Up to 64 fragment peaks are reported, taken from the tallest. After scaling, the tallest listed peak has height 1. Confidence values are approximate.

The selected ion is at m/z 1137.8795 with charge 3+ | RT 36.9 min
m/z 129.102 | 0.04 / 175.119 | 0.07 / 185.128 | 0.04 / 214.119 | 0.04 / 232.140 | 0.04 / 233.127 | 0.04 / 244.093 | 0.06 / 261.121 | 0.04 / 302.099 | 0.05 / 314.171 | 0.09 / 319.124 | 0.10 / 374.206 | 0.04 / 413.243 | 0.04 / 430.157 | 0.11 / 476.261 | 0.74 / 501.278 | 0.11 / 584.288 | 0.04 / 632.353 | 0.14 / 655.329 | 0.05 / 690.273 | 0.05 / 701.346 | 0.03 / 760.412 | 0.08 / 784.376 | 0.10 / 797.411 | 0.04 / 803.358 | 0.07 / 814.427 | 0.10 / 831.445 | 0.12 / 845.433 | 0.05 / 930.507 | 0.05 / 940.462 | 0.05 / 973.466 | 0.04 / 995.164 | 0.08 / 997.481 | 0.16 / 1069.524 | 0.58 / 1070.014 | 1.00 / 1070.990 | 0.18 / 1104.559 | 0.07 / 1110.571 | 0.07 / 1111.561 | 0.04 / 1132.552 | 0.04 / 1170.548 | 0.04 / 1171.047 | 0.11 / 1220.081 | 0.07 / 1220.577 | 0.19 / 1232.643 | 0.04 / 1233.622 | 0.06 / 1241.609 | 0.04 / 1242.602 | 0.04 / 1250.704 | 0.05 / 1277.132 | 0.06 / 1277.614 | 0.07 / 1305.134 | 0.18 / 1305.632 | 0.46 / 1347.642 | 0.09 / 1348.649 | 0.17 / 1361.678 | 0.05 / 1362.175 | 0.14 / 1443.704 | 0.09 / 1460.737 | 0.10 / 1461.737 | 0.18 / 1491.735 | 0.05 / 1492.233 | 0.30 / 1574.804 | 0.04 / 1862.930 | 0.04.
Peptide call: ADDQPYLGIVSDPRWDGEGVMIGGVEAGSGAHR - fairly high
Mods: none
Elemental formula: C146H223N43O50S
Monoisotopic mass: 3410.5950 Da
Precursor mass error: +6.4 ppm
Intensity explained: 39%
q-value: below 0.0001
Source protein: PDZ/DHR/GLGF domain protein (Amuc_0175, B2ULX5)
Protein positions: 169-201
Protein's organism: Akkermansia muciniphila
Measured neutral mass: 3410.617 Da
Residues whose order the peaks leave open: A1-D3, P5-Y6, G8-I9, S11-D12, P13-V20, G24-V25, G28-H32
Explained peaks:
m/z 129.102 | 0.04 = none / 175.119 | 0.07 = y(1) / 185.128 | 0.04 = none / 214.119 | 0.04 = internal GGV / 232.140 | 0.04 = none / 233.127 | 0.04 = none / 244.093 | 0.06 = internal GEG / 261.121 | 0.04 = none / 302.099 | 0.05 = b(3) / 314.171 | 0.09 = none / 319.124 | 0.10 = none / 374.206 | 0.04 = internal PYL / 413.243 | 0.04 = none / 430.157 | 0.11 = b(4) / 476.261 | 0.74 = none / 501.278 | 0.11 = none / 584.288 | 0.04 = y(6) / 632.353 | 0.14 = none / 655.329 | 0.05 = y(7) / 690.273 | 0.05 = b(6) / 701.346 | 0.03 = none / 760.412 | 0.08 = none / 784.376 | 0.10 = y(8) / 797.411 | 0.04 = none / 803.358 | 0.07 = b(7) / 814.427 | 0.10 = none / 831.445 | 0.12 = none / 845.433 | 0.05 = none / 930.507 | 0.05 = none / 940.462 | 0.05 = y(10) / 973.466 | 0.04 = b(9) / 995.164 | 0.08 = none / 997.481 | 0.16 = y(11) / 1069.524 | 0.58 = y(21)++ / 1070.014 | 1.00 = none / 1070.990 | 0.18 = none / 1104.559 | 0.07 = none / 1110.571 | 0.07 = y(12) / 1111.561 | 0.04 = none / 1132.552 | 0.04 = none / 1170.548 | 0.04 = y(23)++ / 1171.047 | 0.11 = y(23)++ isotope / 1220.081 | 0.07 = y(24)++ / 1220.577 | 0.19 = y(24)++ isotope / 1232.643 | 0.04 = none / 1233.622 | 0.06 = none / 1241.609 | 0.04 = y(13) / 1242.602 | 0.04 = y(13) isotope / 1250.704 | 0.05 = none / 1277.132 | 0.06 = none / 1277.614 | 0.07 = none / 1305.134 | 0.18 = y(26)++ / 1305.632 | 0.46 = b(25)-H2O++ / 1347.642 | 0.09 = none / 1348.649 | 0.17 = none / 1361.678 | 0.05 = y(27)++ / 1362.175 | 0.14 = y(27)++ isotope / 1443.704 | 0.09 = none / 1460.737 | 0.10 = none / 1461.737 | 0.18 = none / 1491.735 | 0.05 = y(29)++ / 1492.233 | 0.30 = none / 1574.804 | 0.04 = none / 1862.930 | 0.04 = none.

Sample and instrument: The sample was prepared from Akkermansia muciniphila ATCC BAA-835. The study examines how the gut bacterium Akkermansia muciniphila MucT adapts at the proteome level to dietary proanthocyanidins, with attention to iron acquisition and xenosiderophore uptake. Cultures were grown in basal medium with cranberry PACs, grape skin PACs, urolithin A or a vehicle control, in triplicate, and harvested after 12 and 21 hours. Digest: trypsin. Run on Orbitrap Exploris 480, fragmented with HCD.